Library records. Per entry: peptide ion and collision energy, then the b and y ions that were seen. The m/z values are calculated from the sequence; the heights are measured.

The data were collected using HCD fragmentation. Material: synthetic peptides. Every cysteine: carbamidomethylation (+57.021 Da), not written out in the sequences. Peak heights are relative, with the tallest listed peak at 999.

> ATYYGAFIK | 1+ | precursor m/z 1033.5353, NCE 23
147.113	32	y1
260.197	33	y2
407.265	547	y3
478.302	152	y4
499.219	53	b4
535.324	411	y5
556.240	86	b5
627.277	406	b6
698.387	381	y6
774.346	999	b7
861.451	220	y7
887.430	713	b8
962.498	47	y8

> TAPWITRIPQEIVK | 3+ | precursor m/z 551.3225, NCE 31
147.113	167	y1
173.092	232	b2
246.181	113	y2
270.145	6	b3
357.213	16	y6²⁺
359.265	41	y3
488.308	30	y4
491.806	14	y8²⁺
542.330	173	y9²⁺
598.872	866	y10²⁺
616.366	10	y5
691.911	770	y11²⁺
713.419	87	y6
740.438	999	y12²⁺
775.956	23	y13²⁺
826.503	18	y7
982.604	4	y8
1083.652	8	y9
1196.736	17	y10

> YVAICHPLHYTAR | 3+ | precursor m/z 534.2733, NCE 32
175.119	159	y1
263.139	81	b2
347.204	42	y3
429.235	75	y7²⁺
497.764	197	y8²⁺
510.267	68	y4
577.780	206	y9²⁺
634.322	196	y10²⁺
647.326	48	y5
669.840	999	y11²⁺
719.375	181	y12²⁺
760.410	58	y6
857.463	970	y7
994.522	82	y8
1154.552	68	y9

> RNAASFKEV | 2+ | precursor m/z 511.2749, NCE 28
118.086	16	y1
207.116	4	b4²⁺
247.129	68	y2
271.151	6	b2
342.188	13	b3
375.224	84	y3
388.214	53	b7²⁺
413.226	58	b4
452.735	999	b8²⁺
500.258	162	b5
522.292	15	y4
609.324	11	y5
647.326	799	b6
775.421	530	b7
865.441	7	y8
904.464	20	b8

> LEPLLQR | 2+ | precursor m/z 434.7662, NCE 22
175.119	6	y1
243.134	276	b2
265.176	1	y4²⁺
303.178	14	y2
313.703	999	y5²⁺
340.187	3	b3
378.224	5	y6²⁺
416.262	45	y3
453.271	2	b4
529.346	22	y4
566.355	2	b5
626.398	618	y5
755.441	10	y6

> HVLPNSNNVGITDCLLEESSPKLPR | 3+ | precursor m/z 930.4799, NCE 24
175.119	33	y1
237.135	999	b2
272.172	280	y2
350.219	895	b3
385.256	66	y3
392.737	32	y7²⁺
438.720	30	b8²⁺
457.259	47	y8²⁺
488.254	32	b9²⁺
513.351	27	y4
516.765	37	b10²⁺
521.780	60	y9²⁺
561.314	30	b5
573.307	37	b11²⁺
578.322	73	y10²⁺
610.404	191	y5
623.831	43	b12²⁺
634.864	24	y11²⁺
681.344	43	b13²⁺
697.436	107	y6
714.879	90	y12²⁺
761.359	54	b14²⁺
762.389	50	b7
772.393	72	y13²⁺
784.468	197	y7
817.901	60	b15²⁺
822.917	81	y14²⁺
874.443	51	b16²⁺
876.432	63	b8
879.459	26	y15²⁺
907.969	120	y16²⁺
913.510	208	y8
938.965	24	b17²⁺
957.504	45	y17²⁺
975.501	135	b9
1014.525	72	y18²⁺
1032.522	92	b10
1042.553	259	y9
1115.063	49	y20²⁺
1145.606	132	b11
1155.637	137	y10
1172.084	37	y21²⁺
1220.610	933	y22²⁺
1246.654	54	b12
1259.634	151	b23²⁺
1277.152	607	y23²⁺
1326.687	36	y24²⁺
1361.681	52	b13
1428.752	35	y12
1543.778	25	y13
1634.796	27	b15
1644.826	60	y14
1814.932	52	y16

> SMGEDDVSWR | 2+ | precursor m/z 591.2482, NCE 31
175.119	100	y1
219.080	172	b2
276.101	81	b3
361.198	33	y2
405.144	19	b4
448.230	148	y3
547.299	155	y4
547.732	20	y9²⁺
662.326	160	y5
777.353	257	y6
906.395	93	y7
963.417	999	y8

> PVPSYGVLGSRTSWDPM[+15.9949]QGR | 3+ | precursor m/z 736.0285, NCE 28
175.119	21	y1
197.128	247	b2
604.287	288	y5
668.807	9	y11²⁺
697.318	76	y12²⁺
719.314	19	y6
753.860	117	y13²⁺
803.394	32	y14²⁺
831.904	133	y15²⁺
913.436	154	y16²⁺
956.952	148	y17²⁺
1005.479	999	y18²⁺
1055.013	10	y19²⁺
1214.653	9	b12

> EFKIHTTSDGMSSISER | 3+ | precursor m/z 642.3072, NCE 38
175.119	385	y1
277.118	20	b2
304.162	22	y2
391.194	380	y3
504.278	320	y4
591.310	482	y5
655.356	16	b5
678.342	999	y6
704.312	16	y13²⁺
756.404	20	b6
809.382	134	y7
866.404	305	y8
981.431	162	y9
1068.463	142	y10
1116.532	30	b10
1169.510	93	y11
1270.558	27	y12

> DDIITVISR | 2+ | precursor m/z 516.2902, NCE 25
175.119	20	y1
231.061	129	b2
237.655	1	y4²⁺
262.151	59	y2
288.179	3	y5²⁺
344.145	497	b3
344.721	18	y6²⁺
375.235	139	y3
401.263	23	y7²⁺
457.229	81	b4
458.777	1	y8²⁺
474.303	181	y4
558.277	37	b5
575.351	999	y5
657.345	9	b6
688.435	750	y6
770.429	2	b7
801.519	83	y7
916.546	1	y8

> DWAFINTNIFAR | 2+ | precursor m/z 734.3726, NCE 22
175.119	66	y1
246.156	96	y2
302.114	647	b2
373.151	999	b3
393.224	214	y3
474.767	31	y8²⁺
506.309	48	y4
520.219	580	b4
548.301	75	y9²⁺
583.819	134	y10²⁺
620.352	111	y5
633.303	283	b5
676.859	23	y11²⁺
721.399	188	y6
747.346	31	b6
835.442	918	y7
848.394	39	b7
948.526	755	y8
962.437	13	b8
1075.521	67	b9
1095.595	583	y9
1166.632	376	y10
1222.589	13	b10
1293.626	10	b11

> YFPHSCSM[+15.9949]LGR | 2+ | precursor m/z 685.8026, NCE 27
175.119	33	y1
311.139	69	b2
482.210	87	y8²⁺
530.737	999	y9²⁺
545.251	19	b4
604.271	78	y10²⁺
826.355	132	y7
963.414	33	y8
1060.466	108	y9

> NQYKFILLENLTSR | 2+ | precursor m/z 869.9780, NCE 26
175.119	51	y1
243.109	733	b2
262.151	70	y2
363.199	98	y3
406.172	587	b3
476.283	50	y4
534.267	156	b4
590.326	241	y5
667.396	166	y11²⁺
681.336	367	b5
719.368	401	y6
748.927	440	y12²⁺
794.420	392	b6
812.956	94	y13²⁺
832.452	588	y7
907.504	231	b7
945.536	824	y8
1020.588	130	b8
1058.620	609	y9
1149.630	63	b9
1205.689	999	y10
1263.673	10	b10
1333.784	333	y11
1376.757	13	b11
1496.847	173	y12

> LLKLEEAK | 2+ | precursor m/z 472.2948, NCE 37
147.113	330	y1
218.150	602	y2
227.175	109	b2
347.193	213	y3
355.270	58	b3
359.211	189	y6²⁺
415.753	79	y7²⁺
468.354	77	b4
476.235	390	y4
589.319	999	y5
597.397	24	b5
717.414	867	y6
726.440	21	b6
797.477	6	b7
830.498	234	y7